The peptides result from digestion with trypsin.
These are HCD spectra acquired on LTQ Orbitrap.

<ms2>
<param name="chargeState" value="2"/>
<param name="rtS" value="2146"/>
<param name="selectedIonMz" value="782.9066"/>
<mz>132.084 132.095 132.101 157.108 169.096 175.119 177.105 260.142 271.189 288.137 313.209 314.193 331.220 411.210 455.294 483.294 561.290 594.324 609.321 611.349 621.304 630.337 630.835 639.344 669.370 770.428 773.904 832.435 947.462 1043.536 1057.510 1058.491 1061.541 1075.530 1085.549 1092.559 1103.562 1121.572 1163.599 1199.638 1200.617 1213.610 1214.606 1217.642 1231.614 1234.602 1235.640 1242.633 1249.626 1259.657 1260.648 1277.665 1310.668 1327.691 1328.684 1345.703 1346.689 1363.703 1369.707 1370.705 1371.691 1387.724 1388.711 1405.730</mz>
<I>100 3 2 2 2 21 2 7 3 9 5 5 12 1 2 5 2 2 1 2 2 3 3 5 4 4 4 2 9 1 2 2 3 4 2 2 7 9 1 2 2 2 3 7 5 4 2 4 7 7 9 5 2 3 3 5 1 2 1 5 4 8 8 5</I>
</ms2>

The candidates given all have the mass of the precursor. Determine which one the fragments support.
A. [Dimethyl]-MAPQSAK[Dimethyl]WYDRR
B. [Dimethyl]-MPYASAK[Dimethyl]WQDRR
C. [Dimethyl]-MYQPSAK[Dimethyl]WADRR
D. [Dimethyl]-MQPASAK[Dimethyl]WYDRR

Select D ([Dimethyl]-MQPASAK[Dimethyl]WYDRR).

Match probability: 90%
Fragment annotation:
132.08	a1
175.12	y1
331.22	y2
288.14	b2
1260.65	y10-17
1388.71	y11-17
1387.72	y11-18
1259.66	y10-18
260.14	a2
483.29	internal PASAK[Dimethyl]
313.21	y2-18
639.34	y10(2+)
1405.73	y11
1277.67	y10
314.19	y2-17
773.90	prec-18(2+)
669.37	internal PASAK[Dimethyl]W
770.43	b7
1234.60	b10
630.84	y10-17(2+)
630.34	y10-18(2+)
621.30	internal K[Dimethyl]WYD
157.11	y1-18
1092.56	y8-17
169.10	internal PA
609.32	y4
1163.60	y9-17